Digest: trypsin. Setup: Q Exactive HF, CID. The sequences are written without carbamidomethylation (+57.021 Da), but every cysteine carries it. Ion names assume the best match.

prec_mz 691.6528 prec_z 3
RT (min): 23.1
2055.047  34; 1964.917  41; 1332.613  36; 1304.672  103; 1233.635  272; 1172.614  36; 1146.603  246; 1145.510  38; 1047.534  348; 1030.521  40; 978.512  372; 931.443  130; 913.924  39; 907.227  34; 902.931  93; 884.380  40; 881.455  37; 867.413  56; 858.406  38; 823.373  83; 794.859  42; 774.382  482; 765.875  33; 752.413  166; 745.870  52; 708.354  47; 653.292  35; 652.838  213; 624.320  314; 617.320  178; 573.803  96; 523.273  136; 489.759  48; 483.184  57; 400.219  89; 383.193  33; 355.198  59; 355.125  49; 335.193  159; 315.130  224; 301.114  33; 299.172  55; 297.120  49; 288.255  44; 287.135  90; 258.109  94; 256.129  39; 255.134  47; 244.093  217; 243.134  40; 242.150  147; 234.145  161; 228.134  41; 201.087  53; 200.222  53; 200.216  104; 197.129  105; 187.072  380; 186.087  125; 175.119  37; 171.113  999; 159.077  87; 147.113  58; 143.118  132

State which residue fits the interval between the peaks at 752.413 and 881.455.
The two peaks differ by 129.042; this matches glutamate (E), residue mass 129.043.

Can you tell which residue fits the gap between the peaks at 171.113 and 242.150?
For a gap of 71.037, the match is alanine (A), with residue mass 71.037.

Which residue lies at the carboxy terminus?
K, lysine.

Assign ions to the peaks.
y1 147.113, y2 234.145, y3 335.193, y5 523.273, y6 624.320, y7 752.413, y8 881.455, y9 978.512, y9++ 489.759, y10 1145.510, y15++ 794.859, y16++ 823.373, b2 171.113, b3 242.150, b4 299.172, y10-H3PO4 1047.534, y11-H3PO4 1146.603, y11-H3PO4++ 573.803, y12-H3PO4 1233.635, y12-H3PO4++ 617.320, y13-H3PO4 1304.672, y13-H3PO4++ 652.838, y15-H3PO4++ 745.870, y16-H3PO4++ 774.382, y18-H3PO4++ 867.413, y19-H3PO4++ 902.931, y20-H3PO4++ 931.443, b8-H2O 653.292, a2 143.118, AS internal 159.077, GAG internal 186.087, GE internal 187.072, EA internal 201.087, GEG internal 244.093, AGE internal 258.109, GEGG internal 301.114, GAGE internal 315.130, PEK internal 355.198

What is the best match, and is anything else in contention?
* LGAGEGGEASVS(ph)PEKTSTTSK | 99%

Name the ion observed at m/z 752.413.
The signal at m/z 752.413 corresponds to y7, namely the last 7 residues (KTSTTSK), charge 1+.

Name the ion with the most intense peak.
m/z 171.113 is labelled b2, which refers to the first 2 residues (LG), charge 1+.